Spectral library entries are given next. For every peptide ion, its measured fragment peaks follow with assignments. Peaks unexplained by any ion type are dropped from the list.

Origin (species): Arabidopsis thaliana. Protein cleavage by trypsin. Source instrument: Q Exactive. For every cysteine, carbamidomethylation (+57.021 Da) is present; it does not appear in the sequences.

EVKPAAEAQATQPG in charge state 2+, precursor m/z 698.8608
155.082|4 = y2-H2O
173.093|100 = y2
200.104|8 = AQ internal
201.124|7 = a2
212.105|2 = TQ-H2O internal
230.115|7 = TQ internal
240.135|2 = PAA internal
283.141|13 = y3-H2O
284.125|4 = y3-NH3
301.151|4 = y3
354.185|2 = b7-H2O 2+
369.177|8 = PAAE internal
389.712|4 = b8-H2O 2+
440.213|6 = PAAEA internal
462.745|3 = b9 2+
498.265|1 = b10 2+
507.294|3 = b5-H2O
539.780|2 = b11-H2O 2+
568.273|7 = PAAEAQ internal
578.330|5 = b6-H2O
596.340|1 = b6
707.375|12 = b7-H2O
725.385|5 = b7
778.413|5 = b8-H2O
779.403|2 = b8-NH3
796.417|5 = b8
906.465|4 = b9-H2O
924.489|6 = b9
978.503|3 = b10-NH3
995.518|6 = b10
1078.554|5 = b11-H2O
1096.562|4 = b11
1168.588|4 = y12
1206.610|5 = b12-H2O
1224.635|9 = b12
Conf.: 0.99